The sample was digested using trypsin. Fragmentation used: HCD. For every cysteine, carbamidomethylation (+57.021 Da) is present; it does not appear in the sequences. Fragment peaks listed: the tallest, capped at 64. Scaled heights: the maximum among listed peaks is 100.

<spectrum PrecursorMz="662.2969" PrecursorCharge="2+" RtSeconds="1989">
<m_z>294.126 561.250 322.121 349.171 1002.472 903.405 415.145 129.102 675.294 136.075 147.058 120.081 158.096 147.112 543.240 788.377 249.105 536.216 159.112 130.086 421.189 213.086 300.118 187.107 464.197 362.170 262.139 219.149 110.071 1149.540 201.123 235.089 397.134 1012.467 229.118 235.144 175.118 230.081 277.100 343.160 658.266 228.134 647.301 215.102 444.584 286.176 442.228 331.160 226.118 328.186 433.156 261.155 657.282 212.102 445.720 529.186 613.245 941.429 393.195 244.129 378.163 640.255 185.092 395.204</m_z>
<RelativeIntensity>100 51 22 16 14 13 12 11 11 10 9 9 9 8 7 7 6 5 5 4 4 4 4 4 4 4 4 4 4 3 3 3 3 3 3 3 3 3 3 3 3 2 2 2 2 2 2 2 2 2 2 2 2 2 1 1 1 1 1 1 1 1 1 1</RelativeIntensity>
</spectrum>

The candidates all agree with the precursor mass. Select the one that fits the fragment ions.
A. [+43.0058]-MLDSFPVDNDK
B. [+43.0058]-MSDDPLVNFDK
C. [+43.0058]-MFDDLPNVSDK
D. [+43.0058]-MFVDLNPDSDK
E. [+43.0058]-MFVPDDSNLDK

Candidate D. The counts of b and y ions that match are 3 for A, 3 for B, 6 for C, 13 for D and 7 for E.

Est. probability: 99%
Peaks accounted for: 120.08 = imm(F), 129.10 = y1-H2O, 130.09 = y1-NH3, 147.06 = a1, 147.11 = y1, 185.09 = int(PD-CO), 187.11 = int(VD-CO), 201.12 = int(DL-CO), 212.10 = int(NP), 213.09 = int(PD), 215.10 = int(VD), 228.13 = int(LN), 229.12 = int(DL), 244.13 = y2-H2O, 262.14 = y2, 294.13 = a2, 300.12 = int(PDS), 322.12 = b2, 328.19 = int(VDL), 331.16 = y3-H2O, 343.16 = int(DLN), 349.17 = y3, 362.17 = int(FVD), 393.20 = a3, 415.15 = int(PDSD), 421.19 = b3, 442.23 = int(VDLN), 464.20 = y4, 536.22 = b4, 543.24 = y5-H2O, 561.25 = y5, 657.28 = y6-H2O, 658.27 = y6-NH3, 675.29 = y6, 788.38 = y7, 903.41 = y8, 1002.47 = y9, 1149.54 = y10